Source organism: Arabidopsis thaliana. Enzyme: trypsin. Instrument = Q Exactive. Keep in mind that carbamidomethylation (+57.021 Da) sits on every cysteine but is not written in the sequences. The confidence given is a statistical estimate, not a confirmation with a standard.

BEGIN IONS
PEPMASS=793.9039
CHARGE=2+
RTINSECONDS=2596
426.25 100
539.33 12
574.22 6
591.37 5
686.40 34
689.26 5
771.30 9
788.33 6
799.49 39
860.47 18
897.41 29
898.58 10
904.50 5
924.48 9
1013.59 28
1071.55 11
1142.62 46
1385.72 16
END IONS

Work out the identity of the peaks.
m/z 426.25: y(4)
m/z 539.33: y(5)
m/z 574.22: b(5)
m/z 686.40: y(6)
m/z 689.26: b(6)
m/z 771.30: b(7)-NH3
m/z 788.33: b(7)
m/z 799.49: y(7)
m/z 1013.59: y(9)
m/z 1142.62: y(10)
m/z 1385.72: y(12)

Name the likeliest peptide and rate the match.
NSGWEDVIFIPPGR (confident)

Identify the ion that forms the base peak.
The signal at m/z 426.25 is annotated y(4): the last 4 residues (PPGR), charge 1+.

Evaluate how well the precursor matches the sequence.
Calculation gives m/z 793.9017, hence an error of +2.7 ppm.

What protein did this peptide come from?
Protein TIC 22, chloroplastic (TIC22, Q9SZB2), residues 243 to 256 (shared; other genes: 1).